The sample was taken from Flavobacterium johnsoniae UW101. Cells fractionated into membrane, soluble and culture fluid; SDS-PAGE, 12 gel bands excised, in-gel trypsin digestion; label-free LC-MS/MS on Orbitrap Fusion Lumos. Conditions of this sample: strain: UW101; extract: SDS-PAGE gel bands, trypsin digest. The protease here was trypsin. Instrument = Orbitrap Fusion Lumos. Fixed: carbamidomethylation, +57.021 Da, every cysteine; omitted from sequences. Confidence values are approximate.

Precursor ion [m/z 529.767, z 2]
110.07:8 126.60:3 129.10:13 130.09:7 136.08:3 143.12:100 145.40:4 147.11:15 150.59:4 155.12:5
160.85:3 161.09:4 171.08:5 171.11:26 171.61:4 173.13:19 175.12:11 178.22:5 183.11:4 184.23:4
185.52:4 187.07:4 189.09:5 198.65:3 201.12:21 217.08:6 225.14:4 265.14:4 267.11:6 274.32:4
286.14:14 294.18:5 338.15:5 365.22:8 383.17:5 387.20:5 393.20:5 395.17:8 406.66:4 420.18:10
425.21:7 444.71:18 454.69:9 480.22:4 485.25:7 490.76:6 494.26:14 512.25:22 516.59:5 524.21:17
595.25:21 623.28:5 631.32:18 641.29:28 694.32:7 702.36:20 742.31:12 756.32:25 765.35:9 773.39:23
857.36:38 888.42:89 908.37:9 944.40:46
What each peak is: 147.11 [y1 +K], 294.18 [y2 +F], 365.22 [y3 +A], 494.26 [y4 +E], 631.32 [y5 +H], 702.36 [y6 +A], 773.39 [y7 +A], 387.20 [y7²⁺], 888.42 [y8 +D], 444.71 [y8²⁺], 171.11 [b2 +AV], 286.14 [b3 +D], 694.32 [b7], 765.35 [b8 +A], 129.10 [y1-H2O], 130.09 [y1-NH3], 485.25 [y9-H2O²⁺], 143.12 [a2], 187.07 [int. DA], 267.11 [int. HE], 338.15 [int. AHE], 395.17 [int. DAAH], 110.07 [immonium H]
Call: AVDAAHEAFK
Certainty: 0.99
Also possible: nothing close
Elemental formula: C47H71N13O15; Calculated monoisotopic mass: 1057.5193 Da; Bonds covered: 8 of 9; Taxon: Flavobacterium johnsoniae; Measured neutral mass: 1057.519 Da; Residues whose order the peaks leave open: A1-V2
Apparently also in the isolation window: LSTDESYSR, charge 2, m/z 529.24; its peaks: 175.12 [y1], 201.12 [b2], 425.21 [y3], 512.25 [y4], 641.29 [y5], 756.32 [y6], 857.36 [y7], 944.40 [y8]